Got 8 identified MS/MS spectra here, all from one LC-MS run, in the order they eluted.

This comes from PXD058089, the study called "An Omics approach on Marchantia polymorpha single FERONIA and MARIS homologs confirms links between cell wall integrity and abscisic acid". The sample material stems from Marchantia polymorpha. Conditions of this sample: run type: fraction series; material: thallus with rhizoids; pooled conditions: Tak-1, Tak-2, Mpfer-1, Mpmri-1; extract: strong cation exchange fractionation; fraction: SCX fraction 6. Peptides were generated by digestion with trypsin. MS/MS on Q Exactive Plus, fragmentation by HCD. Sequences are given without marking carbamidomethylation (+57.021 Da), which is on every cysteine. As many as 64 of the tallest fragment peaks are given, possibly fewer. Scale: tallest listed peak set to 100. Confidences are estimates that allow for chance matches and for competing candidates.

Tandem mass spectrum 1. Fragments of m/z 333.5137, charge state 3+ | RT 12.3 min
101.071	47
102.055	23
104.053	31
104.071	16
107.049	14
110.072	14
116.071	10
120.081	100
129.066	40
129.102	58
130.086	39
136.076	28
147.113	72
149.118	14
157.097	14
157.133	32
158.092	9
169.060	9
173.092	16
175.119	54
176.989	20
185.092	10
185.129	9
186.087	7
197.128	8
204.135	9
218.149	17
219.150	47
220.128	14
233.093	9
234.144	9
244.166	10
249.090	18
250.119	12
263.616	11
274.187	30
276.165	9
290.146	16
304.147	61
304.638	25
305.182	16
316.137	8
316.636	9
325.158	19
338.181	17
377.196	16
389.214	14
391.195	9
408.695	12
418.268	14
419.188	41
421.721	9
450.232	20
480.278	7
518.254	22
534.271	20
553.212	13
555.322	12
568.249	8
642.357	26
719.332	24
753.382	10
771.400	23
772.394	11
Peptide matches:
* VGAESHLGTK	near certain
Ion assignments:
101.071	47	unassigned
102.055	23	imm. E
104.053	31	unassigned
104.071	16	unassigned
107.049	14	unassigned
110.072	14	imm. H
116.071	10	y2-NH3 2+
120.081	100	unassigned
129.066	40	unassigned
129.102	58	a2
130.086	39	y1-NH3
136.076	28	unassigned
147.113	72	y1
149.118	14	unassigned
157.097	14	b2
157.133	32	unassigned
158.092	9	unassigned
169.060	9	unassigned
173.092	16	unassigned
175.119	54	unassigned
176.989	20	unassigned
185.092	10	unassigned
185.129	9	unassigned
186.087	7	unassigned
197.128	8	unassigned
204.135	9	unassigned
218.149	17	unassigned
219.150	47	unassigned
220.128	14	unassigned
233.093	9	unassigned
234.144	9	unassigned
244.166	10	unassigned
249.090	18	unassigned
250.119	12	unassigned
263.616	11	unassigned
274.187	30	unassigned
276.165	9	unassigned
290.146	16	unassigned
304.147	61	unassigned
304.638	25	unassigned
305.182	16	y3
316.137	8	unassigned
316.636	9	unassigned
325.158	19	unassigned
338.181	17	internal-SHL
377.196	16	y7-H2O 2+
389.214	14	unassigned
391.195	9	unassigned
408.695	12	unassigned
418.268	14	y4
419.188	41	unassigned
421.721	9	y8 2+
450.232	20	y9 2+
480.278	7	unassigned
518.254	22	unassigned
534.271	20	unassigned
553.212	13	unassigned
555.322	12	y5
568.249	8	unassigned
642.357	26	y6
719.332	24	unassigned
753.382	10	y7-H2O
771.400	23	y7
772.394	11	unassigned

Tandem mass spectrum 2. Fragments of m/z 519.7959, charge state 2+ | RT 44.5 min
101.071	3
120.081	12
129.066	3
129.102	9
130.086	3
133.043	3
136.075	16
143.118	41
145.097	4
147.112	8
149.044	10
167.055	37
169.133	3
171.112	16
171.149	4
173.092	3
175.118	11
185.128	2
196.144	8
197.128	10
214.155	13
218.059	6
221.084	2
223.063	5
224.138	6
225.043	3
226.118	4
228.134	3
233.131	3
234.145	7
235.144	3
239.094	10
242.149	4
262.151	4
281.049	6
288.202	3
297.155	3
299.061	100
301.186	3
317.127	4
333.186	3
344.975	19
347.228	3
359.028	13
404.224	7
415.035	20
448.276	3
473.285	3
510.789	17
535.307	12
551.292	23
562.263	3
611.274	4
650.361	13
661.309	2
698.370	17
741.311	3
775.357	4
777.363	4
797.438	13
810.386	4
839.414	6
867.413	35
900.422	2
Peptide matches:
* QIVYSTLSK	near certain
Ion assignments:
101.071	3	a1
120.081	12	unassigned
129.066	3	unassigned
129.102	9	y1-H2O
130.086	3	y1-NH3
133.043	3	unassigned
136.075	16	imm. Y
143.118	41	unassigned
145.097	4	unassigned
147.112	8	y1
149.044	10	unassigned
167.055	37	unassigned
169.133	3	unassigned
171.112	16	unassigned
171.149	4	unassigned
173.092	3	unassigned
175.118	11	unassigned
185.128	2	unassigned
196.144	8	unassigned
197.128	10	unassigned
214.155	13	a2
218.059	6	unassigned
221.084	2	unassigned
223.063	5	unassigned
224.138	6	b2-H2O
225.043	3	unassigned
226.118	4	unassigned
228.134	3	unassigned
233.131	3	unassigned
234.145	7	y2
235.144	3	unassigned
239.094	10	unassigned
242.149	4	b2
262.151	4	unassigned
281.049	6	unassigned
288.202	3	unassigned
297.155	3	unassigned
299.061	100	unassigned
301.186	3	unassigned
317.127	4	unassigned
333.186	3	unassigned
344.975	19	unassigned
347.228	3	y3
359.028	13	unassigned
404.224	7	unassigned
415.035	20	unassigned
448.276	3	y4
473.285	3	unassigned
510.789	17	prec-H2O 2+
535.307	12	y5
551.292	23	unassigned
562.263	3	unassigned
611.274	4	unassigned
650.361	13	unassigned
661.309	2	unassigned
698.370	17	y6
741.311	3	unassigned
775.357	4	unassigned
777.363	4	unassigned
797.438	13	y7
810.386	4	unassigned
839.414	6	unassigned
867.413	35	unassigned
900.422	2	unassigned

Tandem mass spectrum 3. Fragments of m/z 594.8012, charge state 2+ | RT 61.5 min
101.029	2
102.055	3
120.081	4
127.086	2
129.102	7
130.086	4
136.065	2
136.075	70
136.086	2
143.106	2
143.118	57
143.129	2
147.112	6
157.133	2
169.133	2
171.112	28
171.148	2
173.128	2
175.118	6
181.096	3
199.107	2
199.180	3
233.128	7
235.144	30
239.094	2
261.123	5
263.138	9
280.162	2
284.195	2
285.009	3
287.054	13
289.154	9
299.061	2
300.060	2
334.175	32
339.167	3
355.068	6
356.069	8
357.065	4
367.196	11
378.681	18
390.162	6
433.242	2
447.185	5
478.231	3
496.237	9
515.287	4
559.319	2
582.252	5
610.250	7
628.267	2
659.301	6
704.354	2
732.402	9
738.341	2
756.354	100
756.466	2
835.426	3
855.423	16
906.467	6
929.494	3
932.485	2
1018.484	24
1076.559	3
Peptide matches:
* AVYVPYEGYK	near certain
Ion assignments:
101.029	2	unassigned
102.055	3	imm. E
120.081	4	unassigned
127.086	2	unassigned
129.102	7	y1-H2O
130.086	4	y1-NH3
136.065	2	unassigned
136.075	70	imm. Y
136.086	2	unassigned
143.106	2	unassigned
143.118	57	a2
143.129	2	unassigned
147.112	6	y1
157.133	2	unassigned
169.133	2	unassigned
171.112	28	b2
171.148	2	unassigned
173.128	2	unassigned
175.118	6	unassigned
181.096	3	unassigned
199.107	2	unassigned
199.180	3	unassigned
233.128	7	internal-PY-CO
235.144	30	internal-VY-CO
239.094	2	unassigned
261.123	5	internal-PY
263.138	9	internal-VY
280.162	2	unassigned
284.195	2	unassigned
285.009	3	unassigned
287.054	13	unassigned
289.154	9	unassigned
299.061	2	unassigned
300.060	2	unassigned
334.175	32	b3
339.167	3	unassigned
355.068	6	unassigned
356.069	8	unassigned
357.065	4	unassigned
367.196	11	y3
378.681	18	y6 2+
390.162	6	internal-PYE
433.242	2	b4
447.185	5	internal-PYEG
478.231	3	y4-H2O
496.237	9	y4
515.287	4	unassigned
559.319	2	unassigned
582.252	5	unassigned
610.250	7	internal-PYEGY
628.267	2	unassigned
659.301	6	y5
704.354	2	unassigned
732.402	9	unassigned
738.341	2	y6-H2O
756.354	100	y6
756.466	2	unassigned
835.426	3	unassigned
855.423	16	y7
906.467	6	unassigned
929.494	3	unassigned
932.485	2	unassigned
1018.484	24	y8
1076.559	3	unassigned

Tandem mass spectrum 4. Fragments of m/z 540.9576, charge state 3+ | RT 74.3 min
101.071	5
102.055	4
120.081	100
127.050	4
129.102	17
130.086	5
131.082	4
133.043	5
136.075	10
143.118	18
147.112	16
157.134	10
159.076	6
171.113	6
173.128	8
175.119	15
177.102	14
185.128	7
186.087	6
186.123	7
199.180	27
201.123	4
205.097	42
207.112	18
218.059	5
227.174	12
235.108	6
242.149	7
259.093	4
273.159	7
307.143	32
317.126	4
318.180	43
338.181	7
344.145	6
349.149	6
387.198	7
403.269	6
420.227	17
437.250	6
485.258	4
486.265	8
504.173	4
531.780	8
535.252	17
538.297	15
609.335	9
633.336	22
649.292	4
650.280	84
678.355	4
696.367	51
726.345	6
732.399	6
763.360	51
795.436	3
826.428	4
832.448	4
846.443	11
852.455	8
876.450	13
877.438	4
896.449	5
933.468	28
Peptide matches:
* ILEEVGQGVSATVYR	near certain
Ion assignments:
101.071	5	imm. Q
102.055	4	imm. E
120.081	100	unassigned
127.050	4	unassigned
129.102	17	unassigned
130.086	5	unassigned
131.082	4	unassigned
133.043	5	unassigned
136.075	10	imm. Y
143.118	18	unassigned
147.112	16	unassigned
157.134	10	unassigned
159.076	6	unassigned
171.113	6	unassigned
173.128	8	unassigned
175.119	15	y1
177.102	14	unassigned
185.128	7	unassigned
186.087	6	unassigned
186.123	7	unassigned
199.180	27	a2
201.123	4	unassigned
205.097	42	unassigned
207.112	18	unassigned
218.059	5	unassigned
227.174	12	b2
235.108	6	unassigned
242.149	7	unassigned
259.093	4	unassigned
273.159	7	unassigned
307.143	32	unassigned
317.126	4	unassigned
318.180	43	unassigned
338.181	7	y2
344.145	6	unassigned
349.149	6	unassigned
387.198	7	unassigned
403.269	6	unassigned
420.227	17	y3-NH3
437.250	6	y3
485.258	4	b4
486.265	8	unassigned
504.173	4	unassigned
531.780	8	unassigned
535.252	17	unassigned
538.297	15	y4
609.335	9	y5
633.336	22	unassigned
649.292	4	unassigned
650.280	84	unassigned
678.355	4	y6-H2O
696.367	51	y6
726.345	6	unassigned
732.399	6	unassigned
763.360	51	unassigned
795.436	3	y7
826.428	4	b8
832.448	4	unassigned
846.443	11	unassigned
852.455	8	y8
876.450	13	unassigned
877.438	4	unassigned
896.449	5	unassigned
933.468	28	unassigned

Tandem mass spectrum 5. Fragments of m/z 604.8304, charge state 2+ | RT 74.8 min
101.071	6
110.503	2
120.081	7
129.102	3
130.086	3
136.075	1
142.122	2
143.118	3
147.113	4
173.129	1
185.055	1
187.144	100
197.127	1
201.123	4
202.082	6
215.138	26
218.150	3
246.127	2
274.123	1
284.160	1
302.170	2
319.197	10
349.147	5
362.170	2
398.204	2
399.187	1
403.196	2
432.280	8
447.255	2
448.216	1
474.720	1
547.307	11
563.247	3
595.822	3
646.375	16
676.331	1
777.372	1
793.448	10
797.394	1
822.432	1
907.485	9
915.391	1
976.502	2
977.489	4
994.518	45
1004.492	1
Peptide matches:
* TLSNFVDITAK	near certain
Ion assignments:
101.071	6	unassigned
110.503	2	unassigned
120.081	7	imm. F
129.102	3	y1-H2O
130.086	3	y1-NH3
136.075	1	unassigned
142.122	2	unassigned
143.118	3	unassigned
147.113	4	y1
173.129	1	unassigned
185.055	1	unassigned
187.144	100	a2
197.127	1	b2-H2O
201.123	4	y2-NH3
202.082	6	internal-SN
215.138	26	b2
218.150	3	y2
246.127	2	unassigned
274.123	1	unassigned
284.160	1	b3-H2O
302.170	2	b3
319.197	10	y3
349.147	5	internal-SNF
362.170	2	internal-FVD
398.204	2	b4-H2O
399.187	1	b4-NH3
403.196	2	unassigned
432.280	8	y4
447.255	2	unassigned
448.216	1	internal-SNFV
474.720	1	unassigned
547.307	11	y5
563.247	3	unassigned
595.822	3	prec-H2O 2+
646.375	16	y6
676.331	1	unassigned
777.372	1	b7
793.448	10	y7
797.394	1	unassigned
822.432	1	unassigned
907.485	9	y8
915.391	1	unassigned
976.502	2	y9-H2O
977.489	4	y9-NH3
994.518	45	y9
1004.492	1	unassigned

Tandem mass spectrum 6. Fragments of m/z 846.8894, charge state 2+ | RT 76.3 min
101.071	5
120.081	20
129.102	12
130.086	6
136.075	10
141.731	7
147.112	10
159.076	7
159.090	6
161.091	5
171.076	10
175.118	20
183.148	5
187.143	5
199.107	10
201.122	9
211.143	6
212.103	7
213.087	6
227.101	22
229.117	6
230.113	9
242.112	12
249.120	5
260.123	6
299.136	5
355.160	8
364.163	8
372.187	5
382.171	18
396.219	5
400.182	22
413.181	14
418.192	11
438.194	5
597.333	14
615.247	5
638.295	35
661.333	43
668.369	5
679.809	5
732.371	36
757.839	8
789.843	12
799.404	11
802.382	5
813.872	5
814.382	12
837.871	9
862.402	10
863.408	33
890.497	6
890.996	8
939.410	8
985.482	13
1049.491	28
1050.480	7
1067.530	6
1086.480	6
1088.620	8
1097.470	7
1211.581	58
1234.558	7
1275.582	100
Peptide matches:
* STAGTPEWMAPEM[Oxidation]LR	near certain
Ion assignments:
101.071	5	unassigned
120.081	20	unassigned
129.102	12	unassigned
130.086	6	unassigned
136.075	10	unassigned
141.731	7	unassigned
147.112	10	unassigned
159.076	7	internal-GT
159.090	6	imm. W
161.091	5	a2
171.076	10	b2-H2O
175.118	20	y1
183.148	5	unassigned
187.143	5	unassigned
199.107	10	internal-TP
201.122	9	unassigned
211.143	6	unassigned
212.103	7	internal-TAG-H2O
213.087	6	unassigned
227.101	22	internal-PE
229.117	6	unassigned
230.113	9	internal-TAG
242.112	12	b3-H2O
249.120	5	unassigned
260.123	6	b3
299.136	5	b4-H2O
355.160	8	unassigned
364.163	8	unassigned
372.187	5	unassigned
382.171	18	unassigned
396.219	5	unassigned
400.182	22	b5-H2O
413.181	14	internal-PEW
418.192	11	b5
438.194	5	unassigned
597.333	14	y5-CH4SO
615.247	5	unassigned
638.295	35	y10 2+
661.333	43	y5
668.369	5	y6-CH4SO
679.809	5	y11-H2O 2+
732.371	36	y6
757.839	8	unassigned
789.843	12	unassigned
799.404	11	unassigned
802.382	5	unassigned
813.872	5	unassigned
814.382	12	unassigned
837.871	9	unassigned
862.402	10	unassigned
863.408	33	y7
890.497	6	unassigned
890.996	8	unassigned
939.410	8	unassigned
985.482	13	unassigned
1049.491	28	y8
1050.480	7	unassigned
1067.530	6	unassigned
1086.480	6	unassigned
1088.620	8	unassigned
1097.470	7	unassigned
1211.581	58	y10-CH4SO
1234.558	7	unassigned
1275.582	100	y10

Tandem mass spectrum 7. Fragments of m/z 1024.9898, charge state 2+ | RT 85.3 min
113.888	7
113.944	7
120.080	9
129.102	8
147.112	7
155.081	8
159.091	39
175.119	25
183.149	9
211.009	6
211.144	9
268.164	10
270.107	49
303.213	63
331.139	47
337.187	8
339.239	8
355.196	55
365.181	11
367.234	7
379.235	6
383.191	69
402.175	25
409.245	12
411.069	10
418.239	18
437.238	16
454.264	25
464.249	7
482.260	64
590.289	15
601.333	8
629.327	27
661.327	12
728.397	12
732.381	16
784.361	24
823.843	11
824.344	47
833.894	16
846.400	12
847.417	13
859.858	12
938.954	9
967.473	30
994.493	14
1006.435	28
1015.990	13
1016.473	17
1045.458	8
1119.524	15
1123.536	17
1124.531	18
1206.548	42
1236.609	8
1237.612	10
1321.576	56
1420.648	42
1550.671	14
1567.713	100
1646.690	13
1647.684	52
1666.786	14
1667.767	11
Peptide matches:
* DGPLVFVDSLCNAAGDDKR	near certain
Ion assignments:
113.888	7	unassigned
113.944	7	unassigned
120.080	9	imm. F
129.102	8	unassigned
147.112	7	unassigned
155.081	8	internal-GP
159.091	39	unassigned
175.119	25	y1
183.149	9	internal-PL-CO
211.009	6	unassigned
211.144	9	internal-PL
268.164	10	internal-GPL
270.107	49	b3
303.213	63	y2
331.139	47	unassigned
337.187	8	unassigned
339.239	8	unassigned
355.196	55	a4
365.181	11	b4-H2O
367.234	7	internal-GPLV
379.235	6	unassigned
383.191	69	b4
402.175	25	unassigned
409.245	12	unassigned
411.069	10	unassigned
418.239	18	y3
437.238	16	unassigned
454.264	25	a5
464.249	7	b5-H2O
482.260	64	b5
590.289	15	y5
601.333	8	a6
629.327	27	b6
661.327	12	y6
728.397	12	b7
732.381	16	unassigned
784.361	24	y14 2+
823.843	11	unassigned
824.344	47	unassigned
833.894	16	y15 2+
846.400	12	y8
847.417	13	unassigned
859.858	12	unassigned
938.954	9	y17 2+
967.473	30	y18 2+
994.493	14	unassigned
1006.435	28	y9
1015.990	13	prec-H2O 2+
1016.473	17	prec-NH3 2+
1045.458	8	unassigned
1119.524	15	y10
1123.536	17	unassigned
1124.531	18	unassigned
1206.548	42	y11
1236.609	8	unassigned
1237.612	10	unassigned
1321.576	56	y12
1420.648	42	y13
1550.671	14	unassigned
1567.713	100	y14
1646.690	13	unassigned
1647.684	52	unassigned
1666.786	14	y15
1667.767	11	unassigned

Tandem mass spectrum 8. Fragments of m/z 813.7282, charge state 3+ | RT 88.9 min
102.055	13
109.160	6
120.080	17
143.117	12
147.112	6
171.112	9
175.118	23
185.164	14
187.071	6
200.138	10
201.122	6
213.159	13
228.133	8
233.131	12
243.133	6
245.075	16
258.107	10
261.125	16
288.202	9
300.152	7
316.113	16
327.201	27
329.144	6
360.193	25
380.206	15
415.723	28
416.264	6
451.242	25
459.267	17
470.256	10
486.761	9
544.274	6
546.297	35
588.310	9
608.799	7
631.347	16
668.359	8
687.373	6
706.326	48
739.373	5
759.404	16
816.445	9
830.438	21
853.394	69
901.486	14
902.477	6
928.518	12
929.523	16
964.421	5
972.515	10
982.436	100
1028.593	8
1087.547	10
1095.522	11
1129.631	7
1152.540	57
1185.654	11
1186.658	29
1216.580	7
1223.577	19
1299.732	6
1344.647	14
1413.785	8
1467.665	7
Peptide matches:
* M[Oxidation]LVTGLQAAADEAGIEFCSGNIR	near certain
Ion assignments:
102.055	13	imm. E
109.160	6	unassigned
120.080	17	imm. F
143.117	12	internal-GL-CO
147.112	6	unassigned
171.112	9	internal-GL
175.118	23	y1
185.164	14	internal-LV-CO
187.071	6	internal-AD
200.138	10	internal-NI-CO
201.122	6	internal-VT
213.159	13	internal-LV
228.133	8	internal-NI
233.131	12	a2
243.133	6	internal-IE
245.075	16	internal-DE
258.107	10	internal-AAD
261.125	16	b2
288.202	9	y2
300.152	7	internal-GIE
316.113	16	internal-ADE
327.201	27	unassigned
329.144	6	internal-AAAD
360.193	25	b3
380.206	15	unassigned
415.723	28	unassigned
416.264	6	unassigned
451.242	25	unassigned
459.267	17	y4
470.256	10	unassigned
486.761	9	unassigned
544.274	6	unassigned
546.297	35	y5
588.310	9	unassigned
608.799	7	unassigned
631.347	16	b6
668.359	8	unassigned
687.373	6	unassigned
706.326	48	y6
739.373	5	unassigned
759.404	16	b7
816.445	9	unassigned
830.438	21	b8
853.394	69	y7
901.486	14	b9
902.477	6	unassigned
928.518	12	unassigned
929.523	16	unassigned
964.421	5	y8-H2O
972.515	10	b10
982.436	100	y8
1028.593	8	unassigned
1087.547	10	b11
1095.522	11	y9
1129.631	7	unassigned
1152.540	57	y10
1185.654	11	unassigned
1186.658	29	unassigned
1216.580	7	b12
1223.577	19	y11
1299.732	6	unassigned
1344.647	14	b14
1413.785	8	unassigned
1467.665	7	unassigned